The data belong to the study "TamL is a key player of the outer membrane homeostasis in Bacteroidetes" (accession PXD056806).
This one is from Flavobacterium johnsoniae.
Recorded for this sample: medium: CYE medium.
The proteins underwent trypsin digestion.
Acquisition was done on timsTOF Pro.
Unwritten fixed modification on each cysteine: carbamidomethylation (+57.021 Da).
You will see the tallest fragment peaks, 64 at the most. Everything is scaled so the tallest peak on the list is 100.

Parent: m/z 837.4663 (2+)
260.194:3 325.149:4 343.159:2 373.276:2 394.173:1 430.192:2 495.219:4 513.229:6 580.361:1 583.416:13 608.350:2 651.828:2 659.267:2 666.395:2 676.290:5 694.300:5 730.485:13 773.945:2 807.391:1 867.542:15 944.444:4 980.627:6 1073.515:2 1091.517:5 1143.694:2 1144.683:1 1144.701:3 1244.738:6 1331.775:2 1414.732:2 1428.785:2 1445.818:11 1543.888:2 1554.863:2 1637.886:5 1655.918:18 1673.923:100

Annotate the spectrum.
ion	m/z
parent+	1673.923
y7+	867.542
y5+	583.416
y6+	730.485
y12+	1445.818
b5-H2O+	513.229
y8+	980.627
y10+	1244.738
b6-H2O+	676.290
b9+	1091.517
b6+	694.300
b8+	944.444
b3-H2O+	325.149
y2+	260.194
y11+	1331.775
y3+	373.276
b3+	343.159
y11++	666.395
y12-NH3+	1428.785
b9-H2O+	1073.515
b12+	1414.732
b4+	430.192
y9+	1143.694
b7+	807.391

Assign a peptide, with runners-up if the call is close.
EVNSTYIHFPLLLK 0.99